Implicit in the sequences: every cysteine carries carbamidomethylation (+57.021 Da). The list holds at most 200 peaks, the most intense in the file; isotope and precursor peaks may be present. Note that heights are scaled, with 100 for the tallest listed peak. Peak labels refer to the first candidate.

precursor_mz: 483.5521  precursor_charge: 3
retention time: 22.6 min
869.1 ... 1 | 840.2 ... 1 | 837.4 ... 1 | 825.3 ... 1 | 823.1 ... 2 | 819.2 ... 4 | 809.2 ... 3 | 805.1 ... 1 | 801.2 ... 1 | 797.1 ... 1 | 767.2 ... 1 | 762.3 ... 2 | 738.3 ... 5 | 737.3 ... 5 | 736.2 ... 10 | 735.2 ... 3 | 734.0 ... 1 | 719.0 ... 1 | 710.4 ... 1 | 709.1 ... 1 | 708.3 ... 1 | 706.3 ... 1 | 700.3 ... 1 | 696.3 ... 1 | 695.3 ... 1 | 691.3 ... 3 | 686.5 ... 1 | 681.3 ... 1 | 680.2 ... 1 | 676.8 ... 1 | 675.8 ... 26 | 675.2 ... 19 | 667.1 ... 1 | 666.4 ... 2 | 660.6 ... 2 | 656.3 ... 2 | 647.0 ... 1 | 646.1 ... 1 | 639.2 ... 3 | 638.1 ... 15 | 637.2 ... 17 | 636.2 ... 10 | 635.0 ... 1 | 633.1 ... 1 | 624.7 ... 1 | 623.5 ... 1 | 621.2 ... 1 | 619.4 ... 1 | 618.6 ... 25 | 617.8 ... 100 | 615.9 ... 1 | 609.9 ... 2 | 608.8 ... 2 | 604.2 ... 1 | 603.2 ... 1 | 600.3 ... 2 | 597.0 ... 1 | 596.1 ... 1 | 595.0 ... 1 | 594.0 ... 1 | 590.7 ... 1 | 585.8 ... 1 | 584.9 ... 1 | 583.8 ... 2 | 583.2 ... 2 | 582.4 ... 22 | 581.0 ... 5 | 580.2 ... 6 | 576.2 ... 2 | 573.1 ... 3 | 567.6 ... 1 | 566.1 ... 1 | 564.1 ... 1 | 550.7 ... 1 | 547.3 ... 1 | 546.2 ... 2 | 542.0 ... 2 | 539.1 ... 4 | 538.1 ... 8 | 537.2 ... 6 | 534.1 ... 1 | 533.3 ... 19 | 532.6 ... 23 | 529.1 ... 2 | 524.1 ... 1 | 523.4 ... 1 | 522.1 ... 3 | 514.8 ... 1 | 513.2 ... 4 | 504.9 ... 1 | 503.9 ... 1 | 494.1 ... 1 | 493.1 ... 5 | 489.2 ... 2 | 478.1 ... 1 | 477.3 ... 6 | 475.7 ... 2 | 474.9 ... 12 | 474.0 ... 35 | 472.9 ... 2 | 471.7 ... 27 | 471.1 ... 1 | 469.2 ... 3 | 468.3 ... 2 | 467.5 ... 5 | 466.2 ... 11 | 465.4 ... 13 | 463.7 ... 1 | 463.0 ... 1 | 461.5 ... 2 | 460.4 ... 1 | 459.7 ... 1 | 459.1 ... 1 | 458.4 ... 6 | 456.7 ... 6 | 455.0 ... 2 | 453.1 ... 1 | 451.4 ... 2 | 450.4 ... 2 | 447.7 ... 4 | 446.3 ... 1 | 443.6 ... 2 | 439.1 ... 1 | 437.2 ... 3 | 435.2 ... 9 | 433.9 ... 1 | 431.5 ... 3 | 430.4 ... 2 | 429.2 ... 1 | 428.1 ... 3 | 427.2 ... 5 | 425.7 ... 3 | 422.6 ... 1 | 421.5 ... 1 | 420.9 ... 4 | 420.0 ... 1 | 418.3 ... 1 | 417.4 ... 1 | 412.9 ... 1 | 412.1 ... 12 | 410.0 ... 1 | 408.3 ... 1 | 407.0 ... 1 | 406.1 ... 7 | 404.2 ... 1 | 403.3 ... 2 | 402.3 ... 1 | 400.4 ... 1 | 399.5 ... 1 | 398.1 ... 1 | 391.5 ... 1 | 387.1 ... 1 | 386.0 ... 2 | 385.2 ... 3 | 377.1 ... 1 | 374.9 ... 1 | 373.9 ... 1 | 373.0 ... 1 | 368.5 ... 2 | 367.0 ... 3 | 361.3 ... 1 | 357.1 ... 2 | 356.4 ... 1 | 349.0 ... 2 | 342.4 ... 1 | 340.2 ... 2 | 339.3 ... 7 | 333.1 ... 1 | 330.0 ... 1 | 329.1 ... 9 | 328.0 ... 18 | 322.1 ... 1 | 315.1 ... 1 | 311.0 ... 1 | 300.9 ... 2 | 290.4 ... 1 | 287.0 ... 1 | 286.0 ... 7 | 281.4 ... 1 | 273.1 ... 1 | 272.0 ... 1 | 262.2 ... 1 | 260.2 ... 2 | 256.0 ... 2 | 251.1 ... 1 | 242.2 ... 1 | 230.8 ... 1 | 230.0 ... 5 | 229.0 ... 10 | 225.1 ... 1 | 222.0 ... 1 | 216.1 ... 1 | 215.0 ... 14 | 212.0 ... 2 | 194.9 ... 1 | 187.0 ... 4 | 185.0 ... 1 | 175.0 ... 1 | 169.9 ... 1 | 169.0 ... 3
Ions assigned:
y12++	617.8
y10++	532.6
y11++	582.4
y13++	675.2
b2	215.0
b8++	435.2
y4	406.1
b3	286.0
y6	580.2
y5	493.1
a2	187.0
b4	385.2
b10++	522.1
y3	349.0
y4 M+1	407.0
y5 M+1	494.1
Best match: VDAVSHMESSGSSR
Est. probability: 99%
Molecular formula: C56H93N19O24S
Calculated monoisotopic mass: 1447.6362 Da
Backbone bonds with an ion: 8 of 13

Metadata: Digested with trypsin. For these spectra the fragmentation method was CID. Fragment m/z values are accurate only to about 0.5.